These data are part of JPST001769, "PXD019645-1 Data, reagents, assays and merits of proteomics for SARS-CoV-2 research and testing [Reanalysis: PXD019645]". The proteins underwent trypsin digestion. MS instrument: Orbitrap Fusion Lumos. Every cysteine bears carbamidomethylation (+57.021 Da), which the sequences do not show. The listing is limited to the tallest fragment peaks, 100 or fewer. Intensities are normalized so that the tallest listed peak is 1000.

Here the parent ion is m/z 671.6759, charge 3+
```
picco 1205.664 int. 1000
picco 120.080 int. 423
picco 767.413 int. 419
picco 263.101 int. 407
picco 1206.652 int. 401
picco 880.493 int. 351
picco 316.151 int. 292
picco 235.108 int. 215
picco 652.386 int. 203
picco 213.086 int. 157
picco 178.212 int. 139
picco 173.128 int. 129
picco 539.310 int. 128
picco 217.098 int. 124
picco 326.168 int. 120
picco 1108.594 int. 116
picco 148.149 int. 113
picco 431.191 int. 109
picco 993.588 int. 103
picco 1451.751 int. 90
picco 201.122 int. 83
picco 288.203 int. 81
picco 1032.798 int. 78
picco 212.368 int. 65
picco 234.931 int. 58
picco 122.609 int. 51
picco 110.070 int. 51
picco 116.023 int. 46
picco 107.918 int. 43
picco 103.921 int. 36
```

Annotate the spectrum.
288.203 y2 | 539.310 y4 | 652.386 y5 | 767.413 y6 | 880.493 y7 | 993.588 y8 | 1108.594 y9 | 1205.664 y10 | 1451.751 y12 | 263.101 b2 | 431.191 b4-H2O | 235.108 a2 | 173.128 internal SI-CO | 201.122 internal SI | 213.086 internal PD | 316.151 internal SID | 326.168 internal PDL | 110.070 imm H | 120.080 imm F

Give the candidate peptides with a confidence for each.
1) FDVSIDMPDLLDINHLR (99%)

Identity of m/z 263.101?
mz=263.101; ion=b2; description=the first 2 residues (FD), charge 1+

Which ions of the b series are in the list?
b2.

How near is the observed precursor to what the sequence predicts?
Theoretical m/z = 671.6752, thus error = +1.1 ppm.

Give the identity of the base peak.
Peak m/z 1205.664 -> y10: the last 10 residues (PDLLDINHLR), charge 1+.